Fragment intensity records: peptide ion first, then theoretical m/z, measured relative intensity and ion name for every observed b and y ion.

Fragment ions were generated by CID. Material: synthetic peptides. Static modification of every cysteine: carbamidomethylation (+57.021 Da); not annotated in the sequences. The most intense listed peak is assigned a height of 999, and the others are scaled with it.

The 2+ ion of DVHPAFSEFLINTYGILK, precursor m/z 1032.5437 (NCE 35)
[
[352.162]=312 = b3
[373.281]=12 = y3
[430.302]=84 = y4
[449.214]=21 = b4
[520.251]=69 = b5
[572.277]=19 = b10^2+
[591.350]=4 = y10^2+
[593.366]=44 = y5
[628.819]=8 = b11^2+
[667.320]=107 = b6
[694.413]=99 = y6
[699.387]=17 = y12^2+
[736.364]=26 = b13^2+
[754.352]=66 = b7
[772.922]=35 = y13^2+
[808.440]=277 = y14^2+
[808.456]=277 = y7
[817.896]=22 = b14^2+
[846.407]=33 = b15^2+
[856.967]=156 = y15^2+
[883.394]=85 = b8
[902.949]=57 = b16^2+
[921.540]=194 = y8
[925.496]=379 = y16^2+
[959.491]=34 = b17^2+
[975.030]=282 = y17^2+
[1034.625]=16 = y9
[1143.547]=129 = b10
[1181.693]=217 = y10
[1256.631]=197 = b11
[1310.735]=69 = y11
[1370.674]=36 = b12
[1397.767]=294 = y12
[1471.722]=34 = b13
[1544.836]=121 = y13
[1615.873]=76 = y14
[1634.785]=33 = b14
[1691.806]=21 = b15
[1712.926]=999 = y15
[1804.891]=61 = b16
[1917.974]=13 = b17
]

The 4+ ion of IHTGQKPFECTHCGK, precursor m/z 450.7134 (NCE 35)
[
[147.113]=5 = y1
[201.429]=10 = y5^3+
[204.134]=8 = y2
[205.113]=11 = b4^2+
[222.462]=4 = b6^3+
[251.116]=235 = y4^2+
[251.150]=235 = b2
[269.143]=13 = b5^2+
[297.786]=5 = y7^3+
[301.639]=7 = y5^2+
[333.190]=10 = b6^2+
[346.850]=12 = b9^3+
[352.198]=24 = b3
[364.165]=48 = y3
[379.160]=399 = y9^3+
[381.655]=39 = y6^2+
[381.716]=39 = b7^2+
[400.194]=12 = b10^3+
[409.219]=15 = b4
[446.176]=10 = y7^2+
[455.251]=4 = b8^2+
[464.545]=23 = y11^3+
[483.552]=124 = y12^3+
[501.224]=45 = y4
[517.234]=999 = y13^3+
[519.710]=127 = y8^2+
[519.772]=127 = b9^2+
[532.906]=15 = b13^3+
[537.278]=52 = b5
[551.914]=87 = b14^3+
[562.921]=142 = y14^3+
[568.237]=479 = y9^2+
[599.787]=10 = b10^2+
[602.271]=34 = y5
[632.284]=50 = y10^2+
[650.311]=9 = b11^2+
[665.373]=24 = b6
[696.313]=7 = y11^2+
[718.841]=6 = b12^2+
[724.824]=32 = y12^2+
[762.302]=17 = y6
[762.426]=17 = b7
[775.348]=4 = y13^2+
[827.367]=1 = b14^2+
[891.345]=15 = y7
[909.494]=1 = b8
[1038.413]=2 = y8
[1038.537]=2 = b9
[1135.466]=3 = y9
]

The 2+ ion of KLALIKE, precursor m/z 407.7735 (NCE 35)
[
[148.060]=328 = y1
[242.186]=181 = b2
[270.199]=2 = b5^2+
[276.155]=334 = y2
[287.184]=1 = y5^2+
[313.223]=41 = b3
[389.239]=207 = y3
[426.307]=130 = b4
[502.324]=139 = y4
[539.392]=719 = b5
[573.361]=999 = y5
[667.487]=560 = b6
[686.445]=924 = y6
]

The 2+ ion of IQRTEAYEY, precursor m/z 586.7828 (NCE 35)
[
[182.081]=85 = y1
[242.150]=30 = b2
[250.153]=1 = b4^2+
[311.124]=98 = y2
[314.674]=1 = b5^2+
[350.193]=3 = b6^2+
[398.251]=61 = b3
[431.725]=85 = b7^2+
[466.211]=3 = y7^2+
[474.187]=132 = y3
[496.246]=999 = b8^2+
[499.299]=28 = b4
[530.241]=9 = y8^2+
[545.224]=35 = y4
[628.341]=108 = b5
[674.267]=7 = y5
[699.378]=219 = b6
[775.314]=39 = y6
[862.442]=598 = b7
[931.416]=95 = y7
[991.484]=415 = b8
[1059.474]=12 = y8
]

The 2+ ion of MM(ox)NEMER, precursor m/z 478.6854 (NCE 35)
[
[175.119]=135 = y1
[279.083]=223 = b2
[282.626]=16 = y4^2+
[304.162]=159 = y2
[339.647]=6 = y5^2+
[393.126]=72 = b3
[413.165]=218 = y6^2+
[435.202]=216 = y3
[522.169]=90 = b4
[564.245]=189 = y4
[653.209]=50 = b5
[678.288]=999 = y5
[782.252]=61 = b6
[825.323]=231 = y6
]

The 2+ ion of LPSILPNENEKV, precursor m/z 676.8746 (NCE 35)
[
[211.144]=18 = b2
[246.181]=22 = y2
[298.176]=87 = b3
[375.224]=11 = y3
[411.260]=178 = b4
[415.206]=29 = y7^2+
[471.748]=47 = y8^2+
[489.267]=31 = y4
[524.344]=214 = b5
[528.290]=3 = y9^2+
[571.806]=10 = y10^2+
[618.309]=31 = y5
[618.335]=31 = b11^2+
[620.333]=296 = y11^2+
[732.352]=23 = y6
[735.440]=13 = b7
[829.405]=999 = y7
[864.483]=32 = b8
[942.489]=361 = y8
[978.525]=18 = b9
[1055.573]=64 = y9
[1107.568]=115 = b10
[1142.605]=159 = y10
[1235.663]=10 = b11
[1239.658]=11 = y11
]

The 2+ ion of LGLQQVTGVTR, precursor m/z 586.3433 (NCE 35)
[
[171.113]=12 = b2
[175.119]=26 = y1
[267.156]=7 = y5^2+
[276.167]=246 = y2
[284.197]=74 = b3
[375.235]=76 = y3
[380.719]=9 = y7^2+
[412.255]=209 = b4
[432.257]=502 = y4
[444.749]=174 = y8^2+
[501.291]=212 = y9^2+
[529.801]=84 = y10^2+
[533.304]=999 = y5
[540.314]=152 = b5
[632.373]=587 = y6
[639.382]=250 = b6
[740.430]=134 = b7
[760.431]=882 = y7
[797.452]=48 = b8
[888.490]=284 = y8
[896.520]=194 = b9
[997.568]=50 = b10
[1001.574]=18 = y9
[1058.595]=44 = y10
]

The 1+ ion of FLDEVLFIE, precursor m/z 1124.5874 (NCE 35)
[
[376.187]=15 = b3
[408.213]=12 = y3
[505.229]=7 = b4
[521.297]=35 = y4
[604.298]=75 = b5
[620.365]=35 = y5
[717.382]=279 = b6
[749.408]=41 = y6
[864.435]=740 = y7
[864.450]=740 = b7
[977.519]=999 = y8
[977.534]=999 = b8
]

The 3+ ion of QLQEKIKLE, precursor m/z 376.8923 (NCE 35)
[
[148.060]=351 = y1
[195.123]=43 = y3^2+
[242.150]=215 = b2
[251.665]=195 = y4^2+
[261.145]=243 = y2
[314.177]=13 = b5^2+
[315.713]=954 = y5^2+
[370.208]=353 = b3
[370.719]=353 = b6^2+
[380.234]=320 = y6^2+
[389.239]=571 = y3
[444.263]=999 = y7^2+
[491.308]=372 = b8^2+
[499.251]=42 = b4
[500.806]=387 = y8^2+
[502.324]=958 = y4
[627.346]=15 = b5
[630.419]=53 = y5
[740.430]=14 = b6
[759.461]=5 = y6
]

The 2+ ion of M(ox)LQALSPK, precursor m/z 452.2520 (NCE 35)
[
[147.113]=21 = y1
[244.166]=302 = y2
[261.127]=306 = b2
[322.192]=10 = y6^2+
[331.198]=944 = y3
[378.734]=2 = y7^2+
[389.185]=285 = b3
[444.282]=214 = y4
[460.222]=88 = b4
[515.319]=463 = y5
[573.307]=390 = b5
[643.377]=999 = y6
[660.339]=160 = b6
[756.461]=72 = y7
[757.391]=38 = b7
]

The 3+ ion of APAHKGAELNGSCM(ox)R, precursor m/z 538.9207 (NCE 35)
[
[169.097]=59 = b2
[175.119]=16 = y1
[189.100]=3 = b4^2+
[240.134]=43 = b3
[241.596]=17 = y3^2+
[253.148]=2 = b5^2+
[281.658]=13 = b6^2+
[285.112]=26 = y4^2+
[313.623]=33 = y5^2+
[317.177]=13 = b7^2+
[322.154]=35 = y2
[370.644]=116 = y6^2+
[377.193]=57 = b4
[381.698]=119 = b8^2+
[427.186]=55 = y7^2+
[438.240]=372 = b9^2+
[482.185]=205 = y3
[491.708]=17 = y8^2+
[495.262]=439 = b10^2+
[505.288]=102 = b5
[523.773]=132 = b11^2+
[527.226]=999 = y9^2+
[555.737]=5 = y10^2+
[562.310]=117 = b6
[567.289]=99 = b12^2+
[569.217]=201 = y4
[619.784]=113 = y11^2+
[626.238]=738 = y5
[633.347]=48 = b7
[647.304]=27 = b13^2+
[688.314]=465 = y12^2+
[720.822]=41 = b14^2+
[723.832]=940 = y13^2+
[740.281]=482 = y6
[762.389]=111 = b8
[772.359]=111 = y14^2+
[853.365]=67 = y7
[875.473]=123 = b9
[982.408]=10 = y8
[989.516]=27 = b10
[1046.538]=5 = b11
[1053.445]=2 = y9
[1110.467]=14 = y10
[1133.570]=1 = b12
[1238.562]=4 = y11
]

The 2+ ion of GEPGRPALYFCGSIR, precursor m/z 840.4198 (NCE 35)
[
[288.203]=4 = y2
[333.172]=2 = b7^2+
[341.146]=2 = b4
[375.235]=5 = y3
[432.257]=15 = y4
[471.246]=13 = b9^2+
[497.247]=46 = b5
[508.255]=3 = y8^2+
[592.287]=25 = y5
[592.300]=25 = y10^2+
[594.299]=28 = b6
[624.795]=1 = b11^2+
[665.337]=8 = b7
[670.351]=6 = y11^2+
[696.822]=4 = b13^2+
[698.861]=8 = y12^2+
[739.356]=120 = y6
[747.388]=999 = y13^2+
[753.364]=4 = b14^2+
[778.421]=16 = b8
[811.909]=37 = y14^2+
[902.419]=48 = y7
[941.484]=20 = b9
[1015.503]=19 = y8
[1086.540]=10 = y9
[1088.552]=27 = b10
[1183.593]=339 = y10
[1248.583]=17 = b11
[1305.604]=12 = b12
]

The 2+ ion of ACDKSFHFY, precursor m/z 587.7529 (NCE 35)
[
[182.081]=36 = y1
[232.075]=155 = b2
[238.102]=6 = b4^2+
[307.142]=1 = y4^2+
[329.150]=464 = y2
[347.102]=110 = b3
[355.152]=8 = b6^2+
[414.706]=51 = y6^2+
[423.682]=701 = b7^2+
[466.208]=153 = y3
[472.219]=44 = y7^2+
[475.197]=63 = b4
[497.216]=999 = b8^2+
[552.234]=227 = y8^2+
[562.229]=37 = b5
[613.277]=47 = y4
[700.309]=169 = y5
[709.297]=96 = b6
[828.404]=163 = y6
[846.356]=922 = b7
[943.431]=285 = y7
[993.425]=21 = b8
[1103.462]=5 = y8
]

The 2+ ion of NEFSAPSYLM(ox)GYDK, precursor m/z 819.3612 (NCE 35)
[
[244.093]=25 = b2
[262.140]=26 = y2
[391.161]=130 = b3
[425.203]=9 = y3
[453.207]=4 = y7^2+
[478.193]=43 = b4
[482.225]=38 = y4
[545.250]=28 = y9^2+
[549.230]=85 = b5
[580.768]=24 = y10^2+
[624.284]=6 = y11^2+
[629.260]=42 = y5
[646.283]=8 = b6
[697.818]=110 = y12^2+
[742.344]=56 = y6
[762.340]=21 = y13^2+
[896.378]=11 = b8
[905.407]=33 = y7
[992.439]=35 = y8
[1009.463]=16 = b9
[1089.492]=999 = y9
[1156.498]=26 = b10
[1160.529]=178 = y10
[1213.519]=7 = b11
[1247.561]=178 = y11
[1376.583]=31 = b12
[1394.630]=99 = y12
[1491.610]=25 = b13
]